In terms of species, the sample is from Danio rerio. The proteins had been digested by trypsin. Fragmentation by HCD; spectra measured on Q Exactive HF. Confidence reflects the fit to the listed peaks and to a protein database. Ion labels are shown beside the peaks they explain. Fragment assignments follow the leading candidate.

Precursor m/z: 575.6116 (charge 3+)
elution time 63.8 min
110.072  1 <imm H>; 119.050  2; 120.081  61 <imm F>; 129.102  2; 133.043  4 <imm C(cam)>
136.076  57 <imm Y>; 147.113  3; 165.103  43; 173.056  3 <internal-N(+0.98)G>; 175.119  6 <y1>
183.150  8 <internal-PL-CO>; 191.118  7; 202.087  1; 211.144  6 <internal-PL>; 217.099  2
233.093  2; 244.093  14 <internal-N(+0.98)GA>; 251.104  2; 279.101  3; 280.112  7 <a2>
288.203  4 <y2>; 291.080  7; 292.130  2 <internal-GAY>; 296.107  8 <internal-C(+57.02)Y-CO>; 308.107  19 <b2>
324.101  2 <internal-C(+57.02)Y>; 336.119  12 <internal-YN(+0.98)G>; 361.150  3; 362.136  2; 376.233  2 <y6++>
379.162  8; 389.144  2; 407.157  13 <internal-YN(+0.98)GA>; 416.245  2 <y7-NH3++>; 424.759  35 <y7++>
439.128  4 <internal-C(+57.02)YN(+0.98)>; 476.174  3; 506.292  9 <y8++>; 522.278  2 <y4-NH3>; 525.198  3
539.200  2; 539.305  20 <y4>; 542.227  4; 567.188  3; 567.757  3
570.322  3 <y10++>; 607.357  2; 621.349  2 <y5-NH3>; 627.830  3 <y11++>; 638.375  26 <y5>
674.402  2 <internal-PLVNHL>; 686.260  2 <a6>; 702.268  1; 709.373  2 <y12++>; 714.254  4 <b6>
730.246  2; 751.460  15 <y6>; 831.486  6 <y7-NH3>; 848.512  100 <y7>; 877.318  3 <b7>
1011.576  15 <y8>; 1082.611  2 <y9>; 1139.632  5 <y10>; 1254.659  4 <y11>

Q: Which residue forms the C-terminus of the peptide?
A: R, arginine.

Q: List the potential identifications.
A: FC(+57.02)YN(+0.98)GAYPLVNHLR, very strong